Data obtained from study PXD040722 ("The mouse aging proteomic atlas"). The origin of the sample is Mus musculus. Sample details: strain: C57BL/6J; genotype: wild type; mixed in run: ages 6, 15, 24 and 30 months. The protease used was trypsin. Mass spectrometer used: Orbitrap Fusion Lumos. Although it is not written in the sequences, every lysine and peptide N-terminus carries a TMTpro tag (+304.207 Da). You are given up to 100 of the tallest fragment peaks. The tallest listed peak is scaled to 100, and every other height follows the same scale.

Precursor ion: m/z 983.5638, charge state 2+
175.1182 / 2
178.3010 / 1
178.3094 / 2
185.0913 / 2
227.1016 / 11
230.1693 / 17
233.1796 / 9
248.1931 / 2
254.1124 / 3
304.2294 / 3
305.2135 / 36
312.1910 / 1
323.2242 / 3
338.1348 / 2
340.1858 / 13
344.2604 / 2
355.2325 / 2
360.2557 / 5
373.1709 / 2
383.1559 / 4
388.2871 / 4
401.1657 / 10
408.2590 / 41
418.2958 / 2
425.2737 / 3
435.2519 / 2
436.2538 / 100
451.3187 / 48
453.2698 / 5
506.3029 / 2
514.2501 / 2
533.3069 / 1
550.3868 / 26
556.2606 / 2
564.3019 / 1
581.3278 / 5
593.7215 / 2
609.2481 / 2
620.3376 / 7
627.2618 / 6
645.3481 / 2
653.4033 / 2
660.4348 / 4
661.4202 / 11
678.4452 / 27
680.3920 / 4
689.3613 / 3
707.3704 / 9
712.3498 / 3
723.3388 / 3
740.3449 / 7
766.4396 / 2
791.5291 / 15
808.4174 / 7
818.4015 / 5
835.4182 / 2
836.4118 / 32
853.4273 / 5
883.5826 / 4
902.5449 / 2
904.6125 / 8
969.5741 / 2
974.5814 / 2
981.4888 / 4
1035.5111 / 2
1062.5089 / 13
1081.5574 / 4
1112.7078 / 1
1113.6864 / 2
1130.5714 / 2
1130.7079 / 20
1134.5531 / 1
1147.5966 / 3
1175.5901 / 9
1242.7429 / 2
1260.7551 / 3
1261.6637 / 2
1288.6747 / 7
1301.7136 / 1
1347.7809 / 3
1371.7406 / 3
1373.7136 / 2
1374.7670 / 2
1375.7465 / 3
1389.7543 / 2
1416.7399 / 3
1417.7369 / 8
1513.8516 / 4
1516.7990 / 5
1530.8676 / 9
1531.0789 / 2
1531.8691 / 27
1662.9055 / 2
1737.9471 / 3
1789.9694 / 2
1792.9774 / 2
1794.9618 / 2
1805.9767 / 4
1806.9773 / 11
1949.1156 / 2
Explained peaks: internal PS = 185.0913 | internal EP = 227.1016 | tag ion = 305.2135 | internal PEL = 340.1858 | internal LIQ = 355.2325 | internal PSSE = 401.1657 | a1 = 408.2590 | b1 = 436.2538 | y1 = 451.3187 | internal PELI = 453.2698 | b2 = 533.3069 | y2 = 550.3868 | internal PELIQ = 581.3278 | b3 = 620.3376 | internal PSSEPE = 627.2618 | y3-18 = 660.4348 | y3-17 = 661.4202 | y3 = 678.4452 | internal PELIQV = 680.3920 | b4-18 = 689.3613 | b4 = 707.3704 | y4 = 791.5291 | a5 = 808.4174 | b5-18 = 818.4015 | b5 = 836.4118 | y5 = 904.6125 | b7 = 1062.5089 | y7-17 = 1113.6864 | y7 = 1130.7079 | a8 = 1147.5966 | b8 = 1175.5901 | b9 = 1288.6747 | b10 = 1416.7399 | y11-17 = 1513.8516 | y11 = 1530.8676
ID: MPSSEPELIQVK
Confidence: 99%
Chemical formula: C75[13C]14H150N16[15N]4O26S | Monoisotopic mass: 1965.1102 Da | Cleavages seen: 10 of 11 | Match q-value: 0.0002 | Observed mass: 1965.113 Da | Order not shown by the fragments: P6-E7